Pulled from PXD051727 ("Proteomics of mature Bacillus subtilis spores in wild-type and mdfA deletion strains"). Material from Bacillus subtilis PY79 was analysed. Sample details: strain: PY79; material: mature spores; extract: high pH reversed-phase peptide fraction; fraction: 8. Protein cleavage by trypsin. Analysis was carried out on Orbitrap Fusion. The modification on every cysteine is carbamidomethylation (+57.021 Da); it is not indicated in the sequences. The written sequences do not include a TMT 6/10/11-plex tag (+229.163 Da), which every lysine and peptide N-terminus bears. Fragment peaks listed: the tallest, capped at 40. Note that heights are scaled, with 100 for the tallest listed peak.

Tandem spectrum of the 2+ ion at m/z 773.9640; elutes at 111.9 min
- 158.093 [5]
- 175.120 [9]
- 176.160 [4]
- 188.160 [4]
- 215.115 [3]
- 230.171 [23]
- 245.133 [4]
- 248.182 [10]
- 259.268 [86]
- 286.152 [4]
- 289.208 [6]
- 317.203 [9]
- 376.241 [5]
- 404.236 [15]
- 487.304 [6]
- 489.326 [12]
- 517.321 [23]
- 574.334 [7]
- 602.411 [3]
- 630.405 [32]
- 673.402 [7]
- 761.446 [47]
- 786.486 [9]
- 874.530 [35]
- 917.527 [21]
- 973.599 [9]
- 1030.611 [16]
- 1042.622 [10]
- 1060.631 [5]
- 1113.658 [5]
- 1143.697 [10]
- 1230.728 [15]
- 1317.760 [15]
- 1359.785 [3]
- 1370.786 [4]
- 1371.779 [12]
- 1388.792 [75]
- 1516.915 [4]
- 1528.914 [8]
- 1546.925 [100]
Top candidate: SSLIMLVSALAGR
ID confidence: 0.99
Elemental formula: C65[13C]4H124N17[15N]O19S
Bonds covered: 9 of 12
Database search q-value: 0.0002
Protein: S-adenosylmethionine:tRNA ribosyltransferase-isomerase (queA, O32054)
Residues: 303-315
Assigned peaks: 158.09 (y1-NH3+), 175.12 (y1+), 215.12 (y2-NH3+), 230.17 (tag ion), 245.13 (int(IM)), 286.15 (y3-NH3+), 289.21 (a1+), 317.20 (b1+), 376.24 (a2+), 404.24 (b2+), 487.30 (y5+), 489.33 (a3+), 517.32 (b3+), 574.33 (y6+), 602.41 (a4+), 630.41 (b4+), 673.40 (y7+), 761.45 (b5+), 786.49 (y8+), 874.53 (b6+), 917.53 (y9+), 973.60 (b7+), 1030.61 (y10+), 1042.62 (b8-H2O+), 1060.63 (b8+), 1113.66 (b9-H2O+), 1143.70 (y11+), 1230.73 (y12+), 1546.93 (precursor+)